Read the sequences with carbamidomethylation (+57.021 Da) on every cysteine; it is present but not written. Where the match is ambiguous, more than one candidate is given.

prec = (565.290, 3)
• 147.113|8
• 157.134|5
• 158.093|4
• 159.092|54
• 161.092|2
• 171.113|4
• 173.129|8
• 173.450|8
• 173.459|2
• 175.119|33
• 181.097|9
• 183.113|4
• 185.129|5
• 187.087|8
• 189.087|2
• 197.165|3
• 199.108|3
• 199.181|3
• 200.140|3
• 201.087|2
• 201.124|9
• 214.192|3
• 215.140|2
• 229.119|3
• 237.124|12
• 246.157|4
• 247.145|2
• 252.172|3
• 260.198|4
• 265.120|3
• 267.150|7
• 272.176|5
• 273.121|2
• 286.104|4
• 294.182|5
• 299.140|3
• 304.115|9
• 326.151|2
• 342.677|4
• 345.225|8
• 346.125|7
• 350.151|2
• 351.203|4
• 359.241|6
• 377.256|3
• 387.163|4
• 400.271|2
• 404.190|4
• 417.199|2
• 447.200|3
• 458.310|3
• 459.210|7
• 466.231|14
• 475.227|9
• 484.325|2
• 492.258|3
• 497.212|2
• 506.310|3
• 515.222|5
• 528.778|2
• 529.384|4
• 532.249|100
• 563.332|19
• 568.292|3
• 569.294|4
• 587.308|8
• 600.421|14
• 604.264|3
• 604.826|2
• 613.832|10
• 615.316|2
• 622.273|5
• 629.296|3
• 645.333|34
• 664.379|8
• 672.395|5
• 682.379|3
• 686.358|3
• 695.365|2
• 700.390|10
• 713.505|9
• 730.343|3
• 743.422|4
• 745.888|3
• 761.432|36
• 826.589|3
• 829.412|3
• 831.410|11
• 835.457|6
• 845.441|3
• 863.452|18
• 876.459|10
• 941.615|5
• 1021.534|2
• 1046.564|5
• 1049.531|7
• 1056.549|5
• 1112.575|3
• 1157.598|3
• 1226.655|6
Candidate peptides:
#1 KITEDLYWIGANDR [0.99]
Modifications: none; Molecular formula: C76H116N20O24; Theoretical neutral mass: 1692.8471 Da; Intensity explained: 49%; Bonds covered: 8 of 13; Protein match: Metallo-beta-lactamase domain protein (HMPREF0397_1186, D5RDA1); Residues whose order the peaks leave open: K1-D5, N12-D13
Peak labels:
- y1-NH3, 158.093
- imm. W, 159.092
- internal-IG, 171.113
- y1, 175.119
- internal-DL-CO, 201.124
- a2, 214.192
- internal-IT, 215.140
- internal-DL, 229.119
- y2-NH3, 273.121
- internal-TED, 346.125
- internal-YW, 350.151
- y3-NH3, 387.163
- y3, 404.190
- internal-ITED, 459.210
- y4, 475.227
- y5-NH3, 515.222
- y5, 532.249
- b5-H2O, 569.294
- b5, 587.308
- y6, 645.333
- a6, 672.395
- b6-H2O, 682.379
- b6, 700.390
- y7, 831.410
- a7, 835.457
- b7-H2O, 845.441
- b7, 863.452
- a8, 1021.534
- b8, 1049.531

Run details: Organism(s): Fusobacterium nucleatum subsp. nucleatum ATCC 23726. Sample details: strain: ATCC 23726; material: cells; genome: NZ_CP028109.1. Protein cleavage by trypsin. Which instrument and fragmentation? Orbitrap Fusion and HCD.